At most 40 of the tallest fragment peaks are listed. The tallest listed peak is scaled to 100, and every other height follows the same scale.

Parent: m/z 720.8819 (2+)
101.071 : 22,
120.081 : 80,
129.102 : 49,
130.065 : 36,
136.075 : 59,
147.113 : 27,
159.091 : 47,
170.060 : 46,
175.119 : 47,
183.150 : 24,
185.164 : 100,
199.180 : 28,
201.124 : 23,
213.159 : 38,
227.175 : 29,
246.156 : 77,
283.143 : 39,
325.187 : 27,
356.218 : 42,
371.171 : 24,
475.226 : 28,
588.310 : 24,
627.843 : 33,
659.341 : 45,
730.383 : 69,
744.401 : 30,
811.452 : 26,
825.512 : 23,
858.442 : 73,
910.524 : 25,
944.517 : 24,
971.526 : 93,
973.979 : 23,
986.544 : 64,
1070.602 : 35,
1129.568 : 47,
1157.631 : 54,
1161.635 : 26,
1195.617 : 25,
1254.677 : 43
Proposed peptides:
  WPSVLQAALGGDAR, probability 99%
PTMs: none | Calculated monoisotopic mass: 1439.7521 Da | Precursor mass error: -2.0 ppm | Explained intensity: 52% | Residues the ladder does not order: G10-D12
Identified fragments:
* 185.16 = int. VL-CO
* 971.53 = y10
* 246.16 = y2
* 858.44 = y9
* 730.38 = y8
* 1157.63 = y12
* 175.12 = y1
* 159.09 = W immonium
* 659.34 = y7
* 1254.68 = y13
* 213.16 = int. VL
* 1070.60 = y11
* 627.84 = y13^2
* 475.23 = y5
* 1195.62 = b12
* 371.17 = b3
* 588.31 = y6
* 101.07 = Q immonium

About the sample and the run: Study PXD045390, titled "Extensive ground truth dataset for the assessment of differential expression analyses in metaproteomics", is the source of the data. Protease for the digest: trypsin. Fragmentation was carried out by HCD, with Orbitrap Exploris 480 as the instrument.